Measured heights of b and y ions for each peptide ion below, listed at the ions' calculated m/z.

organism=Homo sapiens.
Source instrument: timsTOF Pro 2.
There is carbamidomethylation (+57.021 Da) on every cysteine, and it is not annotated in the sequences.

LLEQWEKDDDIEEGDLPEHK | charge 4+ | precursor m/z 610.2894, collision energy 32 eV
Masse 284.17, Int. 0.38 y2
Masse 312.18, Int. 0.23 y5++
Masse 356.22, Int. 0.12 b3
Masse 369.69, Int. 0.10 y6++
Masse 398.20, Int. 0.19 y7++
Masse 413.21, Int. 0.22 y3
Masse 462.72, Int. 0.15 y8++
Masse 484.28, Int. 0.12 b4
Masse 510.27, Int. 1.00 y4
Masse 527.25, Int. 0.17 y9++
Masse 579.28, Int. 0.26 b9++
Masse 583.79, Int. 0.44 y10++
Masse 623.35, Int. 0.40 y5
Masse 636.79, Int. 0.16 b10++
Masse 641.30, Int. 0.16 y11++
Masse 670.36, Int. 0.08 b5
Masse 693.33, Int. 0.12 b11++
Masse 738.38, Int. 0.14 y6
Masse 756.33, Int. 0.08 y13++
Masse 757.85, Int. 0.18 b12++
Masse 795.40, Int. 0.90 y7
Masse 799.40, Int. 0.23 b6
Masse 820.38, Int. 0.22 y14++
Masse 822.38, Int. 0.20 b13++
Masse 850.89, Int. 0.18 b14++
Masse 884.90, Int. 0.14 y15++
Masse 908.40, Int. 0.15 b15++
Masse 924.44, Int. 0.64 y8
Masse 927.49, Int. 0.08 b7
Masse 977.94, Int. 0.17 y16++
Masse 1041.97, Int. 0.03 y17++
Masse 1042.52, Int. 0.04 b8
Masse 1053.48, Int. 0.19 y9
Masse 1157.55, Int. 0.16 b9
Masse 1166.57, Int. 0.14 y10
Masse 1272.57, Int. 0.06 b10
Masse 1385.66, Int. 0.11 b11
Masse 1514.70, Int. 0.19 b12

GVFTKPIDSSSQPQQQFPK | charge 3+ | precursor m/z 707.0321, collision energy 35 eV
Masse 405.21, Int. 0.12 b4
Masse 436.73, Int. 0.58 y7++
Masse 473.26, Int. 0.32 b9++
Masse 519.29, Int. 0.24 y4
Masse 533.31, Int. 0.22 b5
Masse 544.28, Int. 0.30 y9++
Masse 560.29, Int. 0.38 b11++
Masse 647.35, Int. 0.31 y5
Masse 743.45, Int. 0.12 b7
Masse 775.41, Int. 0.20 y6
Masse 793.89, Int. 0.24 y14++
Masse 858.47, Int. 0.19 b8
Masse 872.46, Int. 1.00 y7
Masse 908.47, Int. 0.37 y16++
Masse 938.47, Int. 0.28 b17++
Masse 945.50, Int. 0.16 b9
Masse 982.00, Int. 0.37 y17++
Masse 986.99, Int. 0.37 b18++
Masse 1000.52, Int. 0.05 y8
Masse 1032.54, Int. 0.23 b10
Masse 1119.57, Int. 0.23 b11
Masse 1247.63, Int. 0.30 b12
Masse 1489.73, Int. 0.03 y13

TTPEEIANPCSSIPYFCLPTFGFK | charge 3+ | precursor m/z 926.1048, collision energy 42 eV
Masse 300.16, Int. 0.55 y5++
Masse 351.20, Int. 0.67 y3
Masse 429.20, Int. 0.48 b4
Masse 498.27, Int. 0.43 y4
Masse 558.24, Int. 0.68 b5
Masse 558.78, Int. 0.26 y9++
Masse 599.32, Int. 0.57 y5
Masse 640.31, Int. 0.63 y10++
Masse 671.32, Int. 0.45 b6
Masse 688.84, Int. 0.28 y11++
Masse 696.37, Int. 0.66 y6
Masse 742.36, Int. 1.00 b7
Masse 809.46, Int. 0.51 y7
Masse 856.40, Int. 0.51 b8
Masse 953.46, Int. 0.14 b9
Masse 960.95, Int. 0.53 y16++
Masse 969.49, Int. 0.29 y8
Masse 1116.55, Int. 0.28 y9
Masse 1279.62, Int. 0.29 y10
Masse 1287.55, Int. 0.62 b12
Masse 1287.61, Int. 0.32 y22++
Masse 1376.67, Int. 0.76 y11
Masse 1400.64, Int. 0.25 b13

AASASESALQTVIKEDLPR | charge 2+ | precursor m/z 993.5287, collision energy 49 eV
Masse 301.15, Int. 0.74 b4
Masse 385.26, Int. 0.39 y3
Masse 500.28, Int. 0.54 y4
Masse 604.26, Int. 0.35 b7
Masse 629.33, Int. 0.33 y5
Masse 757.42, Int. 0.31 y6
Masse 788.38, Int. 1.00 b9
Masse 870.50, Int. 0.44 y7
Masse 916.44, Int. 0.29 b10
Masse 969.57, Int. 0.32 y8
Masse 1017.48, Int. 0.15 b11
Masse 1070.62, Int. 0.21 y9
Masse 1198.68, Int. 0.26 y10
Masse 1311.76, Int. 0.40 y11
Masse 1382.80, Int. 0.20 y12
Masse 1469.83, Int. 0.31 y13
Masse 1685.91, Int. 0.15 y15

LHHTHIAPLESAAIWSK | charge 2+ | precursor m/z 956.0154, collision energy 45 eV
Masse 420.22, Int. 0.72 y3
Masse 604.35, Int. 0.55 y5
Masse 626.32, Int. 1.00 b5
Masse 810.44, Int. 0.50 b7
Masse 1101.59, Int. 0.10 y10
Masse 1172.63, Int. 0.88 y11
Masse 1378.72, Int. 0.94 b13
Masse 1491.81, Int. 0.10 b14

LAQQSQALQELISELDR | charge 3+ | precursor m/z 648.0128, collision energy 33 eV
Masse 815.43, Int. 0.69 y14++
Masse 879.46, Int. 1.00 y15++
Masse 914.97, Int. 0.87 y16++

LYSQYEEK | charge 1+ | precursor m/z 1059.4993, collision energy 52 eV
Masse 277.15, Int. 0.51 b2
Masse 364.19, Int. 0.56 b3
Masse 405.20, Int. 0.93 y3
Masse 492.25, Int. 0.74 b4
Masse 568.26, Int. 0.56 y4
Masse 655.31, Int. 0.59 b5
Masse 696.32, Int. 1.00 y5
Masse 783.35, Int. 0.40 y6
Masse 784.35, Int. 0.63 b6
Masse 913.39, Int. 0.73 b7
Masse 946.42, Int. 0.08 y7

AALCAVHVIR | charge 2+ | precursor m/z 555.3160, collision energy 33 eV
Masse 288.20, Int. 0.45 y2
Masse 387.27, Int. 0.35 y3
Masse 487.23, Int. 0.24 b5
Masse 524.33, Int. 0.44 y4
Masse 623.40, Int. 0.28 y5
Masse 694.44, Int. 0.67 y6
Masse 723.36, Int. 0.30 b7
Masse 822.43, Int. 0.28 b8
Masse 854.47, Int. 1.00 y7
Masse 935.51, Int. 0.38 b9
Masse 967.55, Int. 0.56 y8
Masse 1038.59, Int. 0.45 y9

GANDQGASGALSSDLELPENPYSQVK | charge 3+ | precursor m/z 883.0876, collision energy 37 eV
Masse 486.19, Int. 0.38 b5
Masse 531.27, Int. 0.41 y9++
Masse 543.22, Int. 0.34 b6
Masse 587.81, Int. 0.75 y10++
Masse 614.25, Int. 0.48 b7
Masse 624.34, Int. 0.46 y5
Masse 701.28, Int. 0.30 b8
Masse 721.39, Int. 0.43 y6
Masse 758.31, Int. 0.37 b9
Masse 829.34, Int. 0.25 b10
Masse 835.43, Int. 0.25 y7
Masse 942.43, Int. 0.29 b11
Masse 964.47, Int. 0.20 y8
Masse 1053.02, Int. 0.37 y20++
Masse 1061.53, Int. 1.00 y9
Masse 1174.61, Int. 0.37 y10
Masse 1231.52, Int. 0.25 b14
Masse 1260.10, Int. 0.21 y24++
Masse 1303.65, Int. 0.14 y11
Masse 1344.60, Int. 0.34 b15
Masse 1473.65, Int. 0.13 b16
Masse 1586.73, Int. 0.17 b17
Masse 1618.80, Int. 0.04 y14

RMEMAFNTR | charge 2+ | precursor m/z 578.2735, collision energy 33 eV
Masse 417.19, Int. 0.94 b3
Masse 619.27, Int. 0.61 b5
Masse 739.36, Int. 0.48 y6
Masse 766.34, Int. 0.81 b6
Masse 868.40, Int. 0.96 y7
Masse 880.38, Int. 0.54 b7
Masse 999.44, Int. 1.00 y8

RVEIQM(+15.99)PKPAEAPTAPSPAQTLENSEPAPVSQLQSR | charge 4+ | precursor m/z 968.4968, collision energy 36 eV
Masse 262.15, Int. 0.43 y2
Masse 385.22, Int. 0.32 b3
Masse 390.21, Int. 0.69 y3
Masse 457.76, Int. 0.47 y8++
Masse 503.29, Int. 0.31 y4
Masse 541.80, Int. 1.00 y10++
Masse 606.32, Int. 0.33 y11++
Masse 626.36, Int. 0.46 b5
Masse 631.35, Int. 0.16 y5
Masse 648.34, Int. 0.41 b11++
Masse 649.84, Int. 0.30 y12++
Masse 683.86, Int. 0.30 b12++
Masse 706.86, Int. 0.28 y13++
Masse 718.38, Int. 0.46 y6
Masse 771.38, Int. 0.24 y14++
Masse 773.40, Int. 0.08 b6
Masse 782.91, Int. 0.25 b14++
Masse 818.43, Int. 0.54 b15++
Masse 827.92, Int. 0.46 y15++
Masse 878.45, Int. 0.45 y16++
Masse 910.47, Int. 0.21 b17++
Masse 914.51, Int. 0.34 y8
Masse 942.48, Int. 0.29 y17++
Masse 985.54, Int. 0.21 y9
Masse 994.52, Int. 0.13 b19++
Masse 1058.55, Int. 0.20 b20++
Masse 1082.60, Int. 0.57 y10
Masse 1109.07, Int. 0.32 b21++
Masse 1118.56, Int. 0.16 y21++
Masse 1165.61, Int. 0.16 b22++
Masse 1166.64, Int. 0.07 b10
Masse 1204.61, Int. 0.29 y23++
Masse 1211.64, Int. 0.27 y11
Masse 1230.13, Int. 0.33 b23++
Masse 1287.16, Int. 0.28 b24++
Masse 1298.67, Int. 0.12 y12
Masse 1330.67, Int. 0.25 b25++
Masse 1388.69, Int. 0.27 y27++
Masse 1395.19, Int. 0.30 b26++
Masse 1412.71, Int. 0.07 y13
Masse 1479.24, Int. 0.26 b28++
Masse 1577.30, Int. 0.33 b30++